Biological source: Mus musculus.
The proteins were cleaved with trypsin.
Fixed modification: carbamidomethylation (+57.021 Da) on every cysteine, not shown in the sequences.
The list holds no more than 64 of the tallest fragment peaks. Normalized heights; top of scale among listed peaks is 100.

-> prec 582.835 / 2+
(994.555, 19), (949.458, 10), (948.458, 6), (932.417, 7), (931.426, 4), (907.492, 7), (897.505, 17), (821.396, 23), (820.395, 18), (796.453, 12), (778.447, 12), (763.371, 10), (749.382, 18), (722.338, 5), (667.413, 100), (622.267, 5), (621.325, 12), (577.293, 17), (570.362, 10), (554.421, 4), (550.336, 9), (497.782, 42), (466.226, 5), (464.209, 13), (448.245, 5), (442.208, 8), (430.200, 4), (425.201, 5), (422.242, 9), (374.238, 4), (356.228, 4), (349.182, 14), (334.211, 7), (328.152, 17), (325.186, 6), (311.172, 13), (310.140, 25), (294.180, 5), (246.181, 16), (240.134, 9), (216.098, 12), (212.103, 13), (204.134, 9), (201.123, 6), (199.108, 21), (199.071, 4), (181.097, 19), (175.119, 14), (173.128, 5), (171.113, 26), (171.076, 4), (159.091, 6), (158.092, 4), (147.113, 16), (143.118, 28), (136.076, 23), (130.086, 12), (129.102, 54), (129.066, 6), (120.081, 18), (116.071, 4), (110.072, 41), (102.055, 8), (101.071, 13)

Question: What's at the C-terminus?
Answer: Valine (V)

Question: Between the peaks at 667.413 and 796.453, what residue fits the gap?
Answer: The residue matching the gap of 129.040 is glutamate (E), residue mass 129.043.

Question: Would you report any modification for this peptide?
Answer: No, there is none to report.

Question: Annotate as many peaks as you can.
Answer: 101.071 Q immonium; 102.055 E immonium; 143.118 a2; 171.113 b2; 246.181 y2; 294.180 int(PPV); 310.140 int(PTE-H2O); 325.186 int(PVQ); 328.152 int(PTE); 334.211 y6(2+); 356.228 y3-H2O; 374.238 y3; 422.242 int(PPVQ); 425.201 int(PTEP); 497.782 y9(2+); 550.336 int(PPVQK); 570.362 y5; 577.293 b6-H2O; 621.325 int(PTEPPV); 667.413 y6; 778.447 y7-H2O; 796.453 y7; 897.505 y8; 994.555 y9

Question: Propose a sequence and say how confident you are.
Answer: AVPTEPPVQKV
Reliability: very high
Alternatives: none

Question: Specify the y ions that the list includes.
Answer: y2, y3, y5, y6, y7, y8 and y9.